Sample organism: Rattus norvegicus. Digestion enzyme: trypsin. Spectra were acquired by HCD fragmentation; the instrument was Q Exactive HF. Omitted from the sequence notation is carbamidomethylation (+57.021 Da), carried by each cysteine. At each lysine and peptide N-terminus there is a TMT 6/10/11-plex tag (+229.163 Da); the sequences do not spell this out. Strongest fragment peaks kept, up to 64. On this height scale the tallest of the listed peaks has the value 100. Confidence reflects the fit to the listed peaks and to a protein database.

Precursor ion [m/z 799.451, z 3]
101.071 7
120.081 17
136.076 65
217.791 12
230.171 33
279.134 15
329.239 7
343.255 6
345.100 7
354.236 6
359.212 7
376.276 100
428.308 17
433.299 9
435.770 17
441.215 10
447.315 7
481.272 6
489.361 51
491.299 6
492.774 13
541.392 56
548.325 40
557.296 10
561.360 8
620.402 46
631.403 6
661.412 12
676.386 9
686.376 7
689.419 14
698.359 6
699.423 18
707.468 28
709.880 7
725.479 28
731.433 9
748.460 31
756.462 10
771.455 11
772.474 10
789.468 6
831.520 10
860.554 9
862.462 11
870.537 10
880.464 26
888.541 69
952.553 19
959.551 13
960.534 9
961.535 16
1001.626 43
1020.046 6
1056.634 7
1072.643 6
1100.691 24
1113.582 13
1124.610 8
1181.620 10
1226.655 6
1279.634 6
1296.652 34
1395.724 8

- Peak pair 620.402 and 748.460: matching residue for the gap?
  Delta = 128.058; match: glutamine (Q) (residue mass 128.059).

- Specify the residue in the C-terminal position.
  Lysine, symbol K.

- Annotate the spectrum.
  {"376.276": "y(1)", "489.361": "y(2)", "620.402": "y(3)", "748.460": "y(4)", "952.553": "y(6)", "1124.610": "y(8)", "1181.620": "y(9)", "1296.652": "y(10)", "1395.724": "y(11)", "698.359": "y(11)^2", "329.239": "b(1)", "428.308": "b(2)", "541.392": "b(3)", "725.479": "b(5)", "888.541": "b(6)", "1001.626": "b(7)", "1100.691": "b(8)", "731.433": "y(4)-17", "707.468": "b(5)-18", "870.537": "b(6)-18", "101.071": "Q immonium", "120.081": "F immonium", "136.076": "Y immonium", "230.171": "tag ion"}

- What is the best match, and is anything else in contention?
    VVLPSYLVN[+0.9840]GGDGFQMIK (confidence 98%)

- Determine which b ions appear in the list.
  b1, b2, b3, b5, b6, b7 and b8.

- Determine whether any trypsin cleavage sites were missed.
  None were missed.

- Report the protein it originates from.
  5'-nucleotidase (Nt5e, P21588), residues 497 to 514.